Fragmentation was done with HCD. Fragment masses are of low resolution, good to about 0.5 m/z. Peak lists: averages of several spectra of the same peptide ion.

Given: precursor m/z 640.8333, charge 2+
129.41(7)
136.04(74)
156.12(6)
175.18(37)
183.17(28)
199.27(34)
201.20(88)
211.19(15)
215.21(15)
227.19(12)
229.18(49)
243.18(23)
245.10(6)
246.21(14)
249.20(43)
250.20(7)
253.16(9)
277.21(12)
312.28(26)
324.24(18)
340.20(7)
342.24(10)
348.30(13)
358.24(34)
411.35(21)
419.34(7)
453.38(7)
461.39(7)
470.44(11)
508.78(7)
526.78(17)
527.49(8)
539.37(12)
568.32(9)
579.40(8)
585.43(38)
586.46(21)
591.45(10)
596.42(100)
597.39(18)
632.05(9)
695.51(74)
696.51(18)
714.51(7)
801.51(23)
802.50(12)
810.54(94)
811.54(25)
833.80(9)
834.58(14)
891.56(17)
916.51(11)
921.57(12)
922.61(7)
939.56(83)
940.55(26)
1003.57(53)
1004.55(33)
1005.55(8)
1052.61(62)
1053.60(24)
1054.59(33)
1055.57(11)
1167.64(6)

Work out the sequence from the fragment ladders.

With a charge of 2+, the precursor at m/z 640.8333 amounts to 1279.652 Da as a neutral molecule.

With water plus a proton (19.018) as the starting point, the y ladder from the C-terminus reads:
y1 175.18: +156.16 = R
y2 312.28: +137.10 = H
y3 411.35: +99.07 = V
y4 539.37: +128.02 = K/Q
y5 596.42: +57.05 = G
y6 695.51: +99.09 = V
y7 810.54: +115.03 = D
y8 939.56: +129.02 = E
y9 1052.61: +113.05 = L/I
Mass difference, last y ion to MH+: 228.05 = a gap that could be D + L/I, or E + V, or M + P, or N + N

b series | from N-terminus | start H+ (1.007):
b2 229.18: +228.17 = a gap that could be D + L/I, or E + V, or M + P, or N + N
b3 342.24: +113.06 = L/I

So far the sequence reads [gap 228.17]LEDVG(K/Q)VHR, with masses in place of the unread parts. L stands for leucine or isoleucine, which have the same mass.

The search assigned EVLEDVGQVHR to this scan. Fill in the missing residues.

228.17 = EV (calculated 228.111)
Peptide mass: 1279.652 Da (calculated).

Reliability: confident
Labelled peaks: 596.42 = y5+, 810.54 = y7+, 201.20 = a2+, 939.56 = y8+, 695.51 = y6+, 1052.61 = y9+, 229.18 = b2+, 175.18 = y1+, 940.55 = y8+ isotope, 312.28 = y2+, 811.54 = y7+ isotope, 1053.60 = y9+ isotope, 411.35 = y3+, 696.51 = y6+ isotope, 597.39 = y5+ isotope, 324.24 = b3-H2O+, 526.78 = y9++, 211.19 = b2-H2O+, 348.30 = y6++, 921.57 = y8-H2O+, 539.37 = y4+, 470.44 = y8++, 342.24 = b3+, 632.05 = precursor-H2O++, 568.32 = b5-H2O+, 579.40 = y5-NH3+, 461.39 = y8-H2O++, 714.51 = a7+, 453.38 = b4-H2O+